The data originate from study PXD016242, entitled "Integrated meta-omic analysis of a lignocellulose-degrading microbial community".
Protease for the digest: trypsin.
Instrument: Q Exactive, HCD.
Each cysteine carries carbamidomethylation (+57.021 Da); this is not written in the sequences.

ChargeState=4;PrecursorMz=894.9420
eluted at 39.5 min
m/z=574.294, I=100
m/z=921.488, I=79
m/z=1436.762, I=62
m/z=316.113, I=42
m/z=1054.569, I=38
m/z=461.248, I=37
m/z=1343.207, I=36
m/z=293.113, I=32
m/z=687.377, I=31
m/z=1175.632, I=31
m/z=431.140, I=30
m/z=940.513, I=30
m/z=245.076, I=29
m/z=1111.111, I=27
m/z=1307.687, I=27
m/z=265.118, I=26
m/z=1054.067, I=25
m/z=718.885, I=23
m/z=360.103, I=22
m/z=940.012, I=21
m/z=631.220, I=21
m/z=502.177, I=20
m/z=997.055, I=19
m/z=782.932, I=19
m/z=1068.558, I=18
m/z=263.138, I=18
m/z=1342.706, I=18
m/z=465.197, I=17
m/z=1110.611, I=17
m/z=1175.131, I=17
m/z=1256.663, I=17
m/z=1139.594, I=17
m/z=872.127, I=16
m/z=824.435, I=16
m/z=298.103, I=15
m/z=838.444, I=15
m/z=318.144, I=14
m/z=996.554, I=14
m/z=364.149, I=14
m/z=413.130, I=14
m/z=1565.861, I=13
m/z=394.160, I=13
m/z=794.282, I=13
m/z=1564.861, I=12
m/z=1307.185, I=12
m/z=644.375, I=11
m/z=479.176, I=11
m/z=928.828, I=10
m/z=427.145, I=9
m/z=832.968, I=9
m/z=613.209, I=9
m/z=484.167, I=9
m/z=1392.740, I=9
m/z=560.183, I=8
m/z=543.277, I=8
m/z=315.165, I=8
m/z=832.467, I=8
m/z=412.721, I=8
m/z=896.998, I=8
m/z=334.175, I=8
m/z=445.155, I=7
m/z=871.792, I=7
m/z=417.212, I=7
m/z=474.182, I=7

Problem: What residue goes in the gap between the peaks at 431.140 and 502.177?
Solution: The gap comes to 71.037. The residue that fits is alanine (A), residue mass 71.037.

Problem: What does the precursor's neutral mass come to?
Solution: The expression (m/z − 1.00728) × 4 evaluates to 3575.739 Da.

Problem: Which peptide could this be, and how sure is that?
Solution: ADEDAEYVATYEIDLSQVKPTVAFPHLPSNTR [99%]

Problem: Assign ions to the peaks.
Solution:
574.294  y5
687.377  y6 +L
824.435  y7 +H
412.721  y7^2
921.488  y8 +P
461.248  y8^2
1068.558  y9 +F
1139.594  y10 +A
1436.762  y13 +PTV
718.885  y13^2
1564.861  y14 +K
782.932  y14^2
832.467  y15^2 +V
940.012  y17^2 +SQ
996.554  y18^2 +L
1054.067  y19^2 +D
1110.611  y20^2 +I
1175.131  y21^2 +E
1256.663  y22^2 +Y
1307.185  y23^2 +T
871.792  y23^3
1342.706  y24^2 +A
316.113  b3 +ADE
431.140  b4 +D
502.177  b5 +A
631.220  b6 +E
794.282  b7 +Y
298.103  b3-H2O
413.130  b4-H2O
484.167  b5-H2O
613.209  b6-H2O
474.182  a5
245.076  DE internal
263.138  YV internal
265.118  TY internal
293.113  EY internal
315.165  SQV internal
334.175  YVA internal
360.103  DED internal
364.149  AEY internal
394.160  TYE internal
445.155  EDAE internal
465.197  ATYE internal
479.176  DAEY internal
832.968  y15^2 M+1
872.127  y23^3 M+1
940.513  y17^2 M+1
997.055  y18^2 M+1
1054.569  y19^2 M+1
1111.111  y20^2 M+1
1175.632  y21^2 M+1
1307.687  y23^2 M+1
1343.207  y24^2 M+1
1565.861  y14 M+1

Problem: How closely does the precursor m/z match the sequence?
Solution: Calculated m/z 894.9428 implies an error of -0.9 ppm.

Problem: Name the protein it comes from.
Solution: 3-isopropylmalate dehydratase large subunit (leuC, A3DHI4, Acetivibrio thermocellus), residues 251 to 282.

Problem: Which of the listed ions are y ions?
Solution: y5, y6, y7, y8, y9, y10, y13, y14, y15, y17, y18, y19, y20, y21, y22, y23 and y24.

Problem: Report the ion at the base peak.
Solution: m/z 574.294 is y5: the last 5 residues (PSNTR), charge 1+.